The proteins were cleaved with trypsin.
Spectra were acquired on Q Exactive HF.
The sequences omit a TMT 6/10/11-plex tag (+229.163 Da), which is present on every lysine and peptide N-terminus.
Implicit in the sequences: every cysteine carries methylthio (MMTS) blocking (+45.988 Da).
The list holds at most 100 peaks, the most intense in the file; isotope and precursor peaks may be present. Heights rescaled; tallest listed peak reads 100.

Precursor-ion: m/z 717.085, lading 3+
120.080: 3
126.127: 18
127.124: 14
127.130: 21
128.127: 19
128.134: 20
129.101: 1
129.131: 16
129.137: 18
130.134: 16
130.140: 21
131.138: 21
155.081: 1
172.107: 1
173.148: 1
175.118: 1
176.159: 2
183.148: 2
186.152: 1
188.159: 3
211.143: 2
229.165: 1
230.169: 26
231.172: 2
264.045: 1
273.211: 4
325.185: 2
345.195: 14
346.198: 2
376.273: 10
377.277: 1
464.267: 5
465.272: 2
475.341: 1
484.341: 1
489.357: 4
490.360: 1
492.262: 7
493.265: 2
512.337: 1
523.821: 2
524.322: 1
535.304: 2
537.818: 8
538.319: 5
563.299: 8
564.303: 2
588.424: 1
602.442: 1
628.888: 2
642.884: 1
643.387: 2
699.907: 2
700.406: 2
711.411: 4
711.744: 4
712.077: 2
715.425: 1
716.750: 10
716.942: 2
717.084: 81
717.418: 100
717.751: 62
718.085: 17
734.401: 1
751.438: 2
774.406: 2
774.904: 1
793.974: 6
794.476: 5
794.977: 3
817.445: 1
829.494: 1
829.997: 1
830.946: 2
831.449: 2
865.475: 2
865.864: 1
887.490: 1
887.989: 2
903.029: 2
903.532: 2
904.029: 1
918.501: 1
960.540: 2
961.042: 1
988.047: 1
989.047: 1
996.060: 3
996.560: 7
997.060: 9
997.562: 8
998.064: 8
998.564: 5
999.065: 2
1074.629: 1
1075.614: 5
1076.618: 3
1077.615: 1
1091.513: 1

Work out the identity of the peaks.
717.42 [p^3 isotope]; 717.08 [p^3]; 717.75 [p^3 2nd isotope]; 230.17 [cleaved tag]; 130.14 [reporter ion]; 131.14 [reporter ion]; 127.13 [reporter ion]; 128.13 [reporter ion]; 128.13 [reporter ion]; 126.13 [reporter ion]; 129.14 [reporter ion]; 718.09 [p^3 3rd isotope]; 129.13 [reporter ion]; 130.13 [reporter ion]; 345.20 [b1]; 127.12 [reporter ion]; 376.27 [y1]; 537.82 [b6^2]; 563.30 [b3]; 492.26 [b2]; 793.97 [y10^2]; 1075.61 [y7]; 794.48 [y10^2 isotope]; 464.27 [a2]; 538.32 [b6^2 isotope]; 711.41 [p-NH3^3]; 711.74 [p-NH3^3 isotope]; 489.36 [y2]; 1076.62 [y7 isotope]; 794.98 [y10^2 2nd isotope]; 120.08 [immonium F]; 183.15 [internal PL-CO]; 325.19 [internal PLN]; 346.20 [b1 isotope]; 903.53 [y12^2 isotope]; 830.95 [b11^2]; 865.48 [y5]; 699.91 [b9^2]; 564.30 [b3 isotope]; 535.30 [a3]; 903.03 [y12^2]; 831.45 [b11^2 isotope]; 751.44 [y4]; 211.14 [internal PL]; 231.17 [cleaved tag isotope]; 774.41 [b10^2]; 712.08 [p-NH3^3 2nd isotope]; 493.27 [b2 isotope]; 887.99 [b12^2 isotope]; 465.27 [a2 isotope]; 700.41 [b9^2 isotope]; 643.39 [b8^2 isotope]; 602.44 [y3]; 829.49 [y11^2]; 512.34 [internal PGK]; 642.88 [b8^2]; 830.00 [y11^2 isotope]; 887.49 [b12^2]; 904.03 [y12^2 2nd isotope]; 1074.63 [b6]; 264.05 [internal NC]; 774.90 [b10^2 isotope]; 155.08 [internal PG]; 490.36 [y2 isotope]; 377.28 [y1 isotope]; 1077.62 [y7 2nd isotope]

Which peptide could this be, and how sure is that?
DFAPGKPLNCIIK
Match confidence: very high, 99%
Next best: -

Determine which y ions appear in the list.
y1, y2, y3, y4, y5, y7, y10, y11 and y12.